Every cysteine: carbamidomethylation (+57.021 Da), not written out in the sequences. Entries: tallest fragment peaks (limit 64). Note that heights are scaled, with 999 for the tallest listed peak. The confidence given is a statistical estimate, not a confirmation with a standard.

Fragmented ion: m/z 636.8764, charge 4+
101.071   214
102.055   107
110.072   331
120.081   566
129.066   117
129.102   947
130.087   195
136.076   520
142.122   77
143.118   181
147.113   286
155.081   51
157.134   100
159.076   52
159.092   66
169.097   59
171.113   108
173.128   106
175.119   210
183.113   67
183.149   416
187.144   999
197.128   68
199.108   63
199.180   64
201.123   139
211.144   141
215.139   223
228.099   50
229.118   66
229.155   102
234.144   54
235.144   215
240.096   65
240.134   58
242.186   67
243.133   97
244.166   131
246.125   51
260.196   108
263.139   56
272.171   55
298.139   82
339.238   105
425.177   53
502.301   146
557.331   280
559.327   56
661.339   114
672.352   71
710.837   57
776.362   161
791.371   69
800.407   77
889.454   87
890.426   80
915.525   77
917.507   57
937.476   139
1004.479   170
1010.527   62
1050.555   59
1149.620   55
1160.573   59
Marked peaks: 147.113 y1 +K; 260.196 y2 +L; 557.331 y5 +PEA; 672.352 y6 +D; 800.407 y7 +Q; 937.476 y8 +H; 1050.555 y9 +I; 1149.620 y10 +V; 215.139 b2 +TI; 129.102 y1-H2O; 130.087 y1-NH3; 242.186 y2-H2O; 197.128 b2-H2O; 187.144 a2; 298.139 int(PEA); 339.238 int(PIK); 502.301 int(PIKY); 101.071 imm Q; 102.055 imm E; 110.072 imm H; 136.076 imm Y
Match: TIPIKYPLKEIVVIHQDPEALK [90%]
Mods: none
Molecular formula: C120H198N28O32
Precursor mass error: +1.5 ppm
Share of listed intensity explained: 52%
Bond coverage: 9 of 21
Source protein: Isoleucine--tRNA ligase, cytoplasmic (IARS1, P41252)
Taxon: Homo sapiens
Neutral mass: 2543.476 Da
Residues the ladder does not order: T1-I2, P3-V12, P18-A20

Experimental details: Origin (species): Homo sapiens. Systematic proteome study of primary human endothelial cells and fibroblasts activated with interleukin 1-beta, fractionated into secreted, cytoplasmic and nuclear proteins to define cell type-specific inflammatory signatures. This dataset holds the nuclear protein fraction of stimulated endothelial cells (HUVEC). Recorded for this sample: strain: HUVEC (primary human umbilical vein endothelial cells); material: endothelial cells; treatment: interleukin 1-beta; extract: nuclear protein fraction; method: label-free DDA, Q Exactive. The protease here was trypsin. Ions fragmented via HCD.